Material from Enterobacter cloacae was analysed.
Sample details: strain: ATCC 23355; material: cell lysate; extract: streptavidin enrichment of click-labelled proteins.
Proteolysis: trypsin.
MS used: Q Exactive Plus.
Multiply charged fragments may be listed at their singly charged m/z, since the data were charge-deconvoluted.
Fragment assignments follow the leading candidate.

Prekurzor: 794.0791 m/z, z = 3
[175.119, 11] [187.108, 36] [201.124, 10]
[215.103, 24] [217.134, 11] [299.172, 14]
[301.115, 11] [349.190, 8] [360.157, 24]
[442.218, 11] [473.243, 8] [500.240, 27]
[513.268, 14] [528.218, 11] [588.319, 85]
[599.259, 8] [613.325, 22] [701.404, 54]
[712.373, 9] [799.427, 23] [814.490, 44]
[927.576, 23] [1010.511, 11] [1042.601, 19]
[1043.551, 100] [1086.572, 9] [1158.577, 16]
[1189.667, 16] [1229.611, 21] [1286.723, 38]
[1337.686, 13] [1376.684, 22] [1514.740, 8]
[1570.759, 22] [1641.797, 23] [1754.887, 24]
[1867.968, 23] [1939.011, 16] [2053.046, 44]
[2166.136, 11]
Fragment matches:
mz,ion
175.12,y1
187.11,a2
215.10,b2
299.17,INA internal
360.16,DPF internal
500.24,y4
513.27,b5
613.33,y5
799.43,y7
1043.55,y9
1158.58,y10
1229.61,y11
1337.69,b13
1376.68,y12
1570.76,y14
1641.80,y15
1754.89,y16
1867.97,y17
1939.01,y18
2053.05,y19
2166.14,y20
First choice: DVINALIAGHFADPFSVLGMHR
Confidence in the match: high, 98%
Competing matches: -
Modifications: none
Calculated mass: 2379.2158 Da
Precursor error: -0.1 ppm
Explained intensity: 57%
Protein: 1,4-alpha-glucan branching enzyme GlgB (glgB, A0A6S5JXN7)
Location: 33-54
Protein's organism: Enterobacter cloacae
Order not shown by the fragments: D1-V2, G9-H10, P14-F15, S16-V17, G19-H21